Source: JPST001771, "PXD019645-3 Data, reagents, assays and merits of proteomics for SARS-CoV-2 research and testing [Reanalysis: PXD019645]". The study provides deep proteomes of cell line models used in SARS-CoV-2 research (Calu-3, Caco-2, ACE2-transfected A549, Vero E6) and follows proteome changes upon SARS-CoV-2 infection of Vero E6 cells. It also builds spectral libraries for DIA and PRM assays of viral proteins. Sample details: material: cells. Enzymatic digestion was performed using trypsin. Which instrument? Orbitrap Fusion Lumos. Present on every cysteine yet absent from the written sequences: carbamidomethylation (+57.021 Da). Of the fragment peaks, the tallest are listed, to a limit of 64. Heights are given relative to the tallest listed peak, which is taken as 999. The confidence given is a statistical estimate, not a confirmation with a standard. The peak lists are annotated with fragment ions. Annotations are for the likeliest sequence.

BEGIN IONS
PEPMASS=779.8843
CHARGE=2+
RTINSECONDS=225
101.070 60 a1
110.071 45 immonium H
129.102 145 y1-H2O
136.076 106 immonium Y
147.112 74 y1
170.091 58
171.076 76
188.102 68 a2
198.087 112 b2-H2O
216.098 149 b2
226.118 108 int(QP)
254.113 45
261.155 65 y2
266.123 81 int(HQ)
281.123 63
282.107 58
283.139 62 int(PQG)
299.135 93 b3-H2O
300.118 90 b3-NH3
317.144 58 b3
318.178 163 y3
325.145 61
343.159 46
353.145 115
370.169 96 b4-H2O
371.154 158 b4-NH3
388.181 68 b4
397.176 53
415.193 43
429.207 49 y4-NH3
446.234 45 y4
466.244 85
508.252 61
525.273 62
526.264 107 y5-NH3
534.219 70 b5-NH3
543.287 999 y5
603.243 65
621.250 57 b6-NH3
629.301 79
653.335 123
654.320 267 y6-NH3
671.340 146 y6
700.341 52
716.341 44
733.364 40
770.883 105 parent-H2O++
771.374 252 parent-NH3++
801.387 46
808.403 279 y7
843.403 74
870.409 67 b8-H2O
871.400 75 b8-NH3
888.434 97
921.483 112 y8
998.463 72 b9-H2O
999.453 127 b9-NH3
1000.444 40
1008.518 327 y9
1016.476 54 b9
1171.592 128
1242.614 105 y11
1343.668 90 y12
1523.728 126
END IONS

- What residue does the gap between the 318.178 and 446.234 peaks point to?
  A residue mass of 128.059, that of glutamine (Q), matches the observed gap of 128.056.

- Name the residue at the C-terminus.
  Lysine, symbol K.

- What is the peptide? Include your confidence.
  {"QSTAYSLHQPQGNK": 0.99}

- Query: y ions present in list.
  y1, y2, y3, y4, y5, y6, y7, y8, y9, y11 and y12.

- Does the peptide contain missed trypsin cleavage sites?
  None were missed.